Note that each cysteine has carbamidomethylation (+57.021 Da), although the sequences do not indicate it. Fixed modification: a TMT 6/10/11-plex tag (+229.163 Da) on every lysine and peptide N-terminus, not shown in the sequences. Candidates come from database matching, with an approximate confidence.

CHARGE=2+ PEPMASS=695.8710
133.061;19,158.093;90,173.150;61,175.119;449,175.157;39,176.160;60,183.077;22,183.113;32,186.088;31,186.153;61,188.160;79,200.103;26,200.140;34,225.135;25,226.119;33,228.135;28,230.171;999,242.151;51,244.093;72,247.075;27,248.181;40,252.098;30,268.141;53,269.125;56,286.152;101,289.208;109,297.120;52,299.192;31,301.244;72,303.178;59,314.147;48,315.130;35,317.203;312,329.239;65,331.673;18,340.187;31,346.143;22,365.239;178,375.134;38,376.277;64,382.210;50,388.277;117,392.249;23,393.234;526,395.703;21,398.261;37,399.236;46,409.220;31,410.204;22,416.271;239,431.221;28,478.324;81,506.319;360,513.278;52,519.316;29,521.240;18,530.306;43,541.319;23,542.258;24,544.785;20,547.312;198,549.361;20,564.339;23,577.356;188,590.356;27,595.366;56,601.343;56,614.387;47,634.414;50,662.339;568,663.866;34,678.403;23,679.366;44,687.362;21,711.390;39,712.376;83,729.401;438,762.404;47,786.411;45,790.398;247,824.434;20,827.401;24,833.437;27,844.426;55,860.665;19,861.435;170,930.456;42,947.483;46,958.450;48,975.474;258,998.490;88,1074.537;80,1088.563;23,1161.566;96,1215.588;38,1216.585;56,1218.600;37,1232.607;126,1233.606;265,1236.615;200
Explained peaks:
y1-NH3 158.093
y1 175.119
internal AN 186.088
internal QA 200.103
internal NL-CO 200.140
internal NL 228.135
whole tag 230.171
internal LQ 242.151
internal DQ 244.093
internal MD 247.075
y2-NH3 286.152
a1 289.208
y2 303.178
internal QAN 314.147
internal DQA 315.130
b1 317.203
internal VMD 346.143
internal MDQ 375.134
a2 388.277
b2-H2O 398.261
y3-NH3 399.236
b2 416.271
y4-NH3 513.278
a3 519.316
y4 530.306
b3 547.312
y5 601.343
b4 662.339
precursor-NH3²⁺ 687.362
y6-NH3 712.376
y6 729.401
a5 762.404
b5 790.398
y7-NH3 827.401
a6 833.437
y7 844.426
b6 861.435
a7 947.483
b7-NH3 958.450
b7 975.474
y9 1074.537
b8 1088.563
Best candidate: SVMDQANLQR (confident)
Bonds covered: 9 of 9
Precursor neutral mass: 1389.727 Da
Order taken from the database: none

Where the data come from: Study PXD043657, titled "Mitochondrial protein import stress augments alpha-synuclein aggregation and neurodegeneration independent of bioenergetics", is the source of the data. The material is from Mus musculus. Sample details: material: spinal cord, Triton X-100 insoluble fraction; extract: 0.5% Triton X-100 insoluble fraction. Digestion: trypsin. The mass spectrometer used for acquisition was Orbitrap Fusion Lumos.